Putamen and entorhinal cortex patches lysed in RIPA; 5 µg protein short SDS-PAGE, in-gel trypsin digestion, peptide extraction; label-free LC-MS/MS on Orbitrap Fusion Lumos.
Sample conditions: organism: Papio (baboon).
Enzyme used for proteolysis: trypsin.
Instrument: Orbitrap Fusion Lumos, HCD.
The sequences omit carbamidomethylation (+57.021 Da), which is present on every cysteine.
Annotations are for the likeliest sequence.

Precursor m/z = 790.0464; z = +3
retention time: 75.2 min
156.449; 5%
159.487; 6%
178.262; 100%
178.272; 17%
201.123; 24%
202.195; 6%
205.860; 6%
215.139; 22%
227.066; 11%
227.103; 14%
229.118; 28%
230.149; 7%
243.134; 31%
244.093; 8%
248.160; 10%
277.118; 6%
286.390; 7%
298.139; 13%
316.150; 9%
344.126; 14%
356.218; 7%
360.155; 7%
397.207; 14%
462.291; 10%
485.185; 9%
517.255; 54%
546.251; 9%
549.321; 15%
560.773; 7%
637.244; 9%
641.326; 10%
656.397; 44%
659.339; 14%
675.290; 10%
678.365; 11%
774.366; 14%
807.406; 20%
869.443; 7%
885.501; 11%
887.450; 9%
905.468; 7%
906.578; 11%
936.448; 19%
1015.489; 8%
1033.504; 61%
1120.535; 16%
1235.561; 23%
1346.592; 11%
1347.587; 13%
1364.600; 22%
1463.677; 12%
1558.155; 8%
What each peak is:
m/z 248.160: y2 +TK
m/z 462.291: y4 +TL
m/z 549.321: y5 +S
m/z 678.365: y6 +E
m/z 807.406: y7 +E
m/z 936.448: y8 +E
m/z 1033.504: y9 +P
m/z 517.255: y9 2+
m/z 1120.535: y10 +S
m/z 560.773: y10 2+
m/z 1235.561: y11 +D
m/z 1364.600: y12 +E
m/z 1463.677: y13 +V
m/z 229.118: b2 +VE
m/z 316.150: b3 +S
m/z 905.468: b8
m/z 230.149: y2-H2O
m/z 1015.489: y9-H2O
m/z 1346.592: y12-H2O
m/z 1347.587: y12-NH3
m/z 298.139: b3-H2O
m/z 397.207: b4-H2O
m/z 774.366: b7-H2O
m/z 887.450: b8-H2O
m/z 201.123: a2
m/z 215.139: int(TL)
m/z 227.103: int(PE)
m/z 277.118: int(FE)
m/z 485.185: int(PEEE)
Sequence: VESVFETLVEDSPEEESTLTK
How sure: confident
Mass error: -1.8 ppm | Cleavages seen: 13 of 20 | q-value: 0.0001 | Order taken from the database: V1-E2, V4-L8, T18-L19, T20-K21